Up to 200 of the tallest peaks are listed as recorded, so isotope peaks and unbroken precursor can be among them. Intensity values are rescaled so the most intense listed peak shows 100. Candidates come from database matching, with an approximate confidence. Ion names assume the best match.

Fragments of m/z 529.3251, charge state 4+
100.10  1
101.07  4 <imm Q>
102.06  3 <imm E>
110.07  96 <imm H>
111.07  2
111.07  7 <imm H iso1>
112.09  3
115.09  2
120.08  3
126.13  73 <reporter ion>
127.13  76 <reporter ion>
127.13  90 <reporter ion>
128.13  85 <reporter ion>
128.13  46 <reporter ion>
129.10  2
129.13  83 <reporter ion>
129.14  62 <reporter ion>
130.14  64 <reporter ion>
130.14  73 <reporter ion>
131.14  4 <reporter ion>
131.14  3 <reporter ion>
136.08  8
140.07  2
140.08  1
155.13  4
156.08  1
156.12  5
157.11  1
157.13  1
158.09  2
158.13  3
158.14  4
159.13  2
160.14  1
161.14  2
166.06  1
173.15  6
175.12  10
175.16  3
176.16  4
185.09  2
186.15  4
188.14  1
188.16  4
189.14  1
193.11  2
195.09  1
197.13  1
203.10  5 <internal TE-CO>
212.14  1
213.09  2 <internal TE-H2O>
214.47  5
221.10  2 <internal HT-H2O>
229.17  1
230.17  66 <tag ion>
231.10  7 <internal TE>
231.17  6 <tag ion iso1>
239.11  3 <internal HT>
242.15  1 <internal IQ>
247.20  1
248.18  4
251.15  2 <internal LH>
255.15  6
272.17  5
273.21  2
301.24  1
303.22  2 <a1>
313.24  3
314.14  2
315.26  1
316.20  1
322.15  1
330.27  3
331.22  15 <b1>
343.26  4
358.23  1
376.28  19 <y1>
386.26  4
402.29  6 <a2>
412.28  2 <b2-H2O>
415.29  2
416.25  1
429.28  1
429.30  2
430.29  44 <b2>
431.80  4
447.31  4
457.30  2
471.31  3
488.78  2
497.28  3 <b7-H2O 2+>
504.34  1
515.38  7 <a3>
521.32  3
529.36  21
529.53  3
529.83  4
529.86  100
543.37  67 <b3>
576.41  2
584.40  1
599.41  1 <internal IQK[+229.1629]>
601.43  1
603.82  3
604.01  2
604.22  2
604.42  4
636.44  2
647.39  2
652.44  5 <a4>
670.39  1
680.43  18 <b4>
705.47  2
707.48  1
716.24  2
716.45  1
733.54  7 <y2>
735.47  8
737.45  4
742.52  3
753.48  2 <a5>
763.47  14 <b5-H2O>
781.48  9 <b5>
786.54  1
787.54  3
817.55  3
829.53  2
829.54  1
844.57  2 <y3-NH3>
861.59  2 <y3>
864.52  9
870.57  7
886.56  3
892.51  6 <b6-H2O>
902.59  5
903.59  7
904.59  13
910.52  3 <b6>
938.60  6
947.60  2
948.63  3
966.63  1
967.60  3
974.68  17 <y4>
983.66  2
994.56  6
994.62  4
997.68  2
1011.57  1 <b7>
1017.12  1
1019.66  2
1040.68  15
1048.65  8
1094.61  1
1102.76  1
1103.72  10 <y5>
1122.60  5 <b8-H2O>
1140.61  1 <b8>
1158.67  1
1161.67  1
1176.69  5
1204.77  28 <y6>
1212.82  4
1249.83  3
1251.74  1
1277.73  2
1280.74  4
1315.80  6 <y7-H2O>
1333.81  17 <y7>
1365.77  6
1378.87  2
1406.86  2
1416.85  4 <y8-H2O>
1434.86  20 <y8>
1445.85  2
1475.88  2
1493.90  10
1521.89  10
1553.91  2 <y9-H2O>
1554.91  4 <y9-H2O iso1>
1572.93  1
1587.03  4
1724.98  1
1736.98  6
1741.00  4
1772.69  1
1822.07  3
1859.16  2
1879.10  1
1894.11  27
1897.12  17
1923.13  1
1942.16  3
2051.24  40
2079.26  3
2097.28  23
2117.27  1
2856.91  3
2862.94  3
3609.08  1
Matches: {"[+229.1629]-TVLHTETEIQK[+229.1629]K[+229.1629]": 0.99}
Modifications: a TMT 6/10/11-plex tag on the N-terminus, a TMT 6/10/11-plex tag on K11 and a TMT 6/10/11-plex tag on K12
Matched intensity: 65%
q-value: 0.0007
Precursor neutral mass: 2113.271 Da
Order taken from the database: none

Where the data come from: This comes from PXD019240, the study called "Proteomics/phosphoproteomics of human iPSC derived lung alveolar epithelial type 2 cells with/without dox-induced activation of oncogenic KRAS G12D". The sample originates from Homo sapiens. Recorded for this sample: strain: iPSC line with NKX2-1 GFP and SFTPC tdTomato reporters; material: iPSC-derived alveolar epithelial type 2 cells; genotype: doxycycline-inducible KRAS G12D in AAVS1; extract: whole proteome; tmt mix: doxycycline vs vehicle. Digestion: trypsin. Instrument for these spectra: Q Exactive HF-X. Processing: isotope clusters collapsed and converted to charge 1; other peaks left as measured.